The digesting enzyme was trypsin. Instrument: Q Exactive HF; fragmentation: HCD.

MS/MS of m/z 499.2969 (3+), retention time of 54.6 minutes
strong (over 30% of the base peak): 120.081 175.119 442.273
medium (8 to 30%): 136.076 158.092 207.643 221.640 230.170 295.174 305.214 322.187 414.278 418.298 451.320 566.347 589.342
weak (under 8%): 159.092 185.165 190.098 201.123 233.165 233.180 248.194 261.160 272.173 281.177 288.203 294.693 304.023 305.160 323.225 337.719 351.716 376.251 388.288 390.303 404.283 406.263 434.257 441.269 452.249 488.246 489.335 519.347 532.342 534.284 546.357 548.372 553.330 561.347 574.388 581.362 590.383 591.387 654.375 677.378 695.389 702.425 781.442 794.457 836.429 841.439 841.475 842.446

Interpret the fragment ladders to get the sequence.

The precursor, m/z 499.2969 with charge state 3+, has neutral mass 1494.869 Da.

y ions, from the C-terminus, starting at water plus a proton (19.018):
y1 451.320: +432.302 = K(+304.21)
y2 566.347: +115.027 = D
y3 695.389: +129.042 = E
y4 794.457: +99.068 = V
Step from the final y ion to the whole peptide (MH+): 701.42 = residues left unassigned

With a proton (1.007) as the starting point, the b ladder from the N-terminus reads:
b1 442.273: +441.266 = H with the terminal +304.21
b2 589.342: +147.069 = F
b3 702.425: +113.083 = L/I

The peptide assignment is [TMTpro]-HFLVEDK[TMTpro], for which the calculated mass is 1494.869 Da. The steps do not tell L from I, so the letters chosen there are not shown by the ladders.

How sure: 0.99
Explained peaks:
  120.081 imm. F
  221.640 b1++
  233.165 internal FL-CO
  261.160 internal FL
  295.174 b2++
  305.214 cleaved tag
  351.716 b3++
  414.278 a1
  442.273 b1
  451.320 y1
  561.347 a2
  566.347 y2
  589.342 b2
  677.378 y3-H2O
  695.389 y3
  702.425 b3
  794.457 y4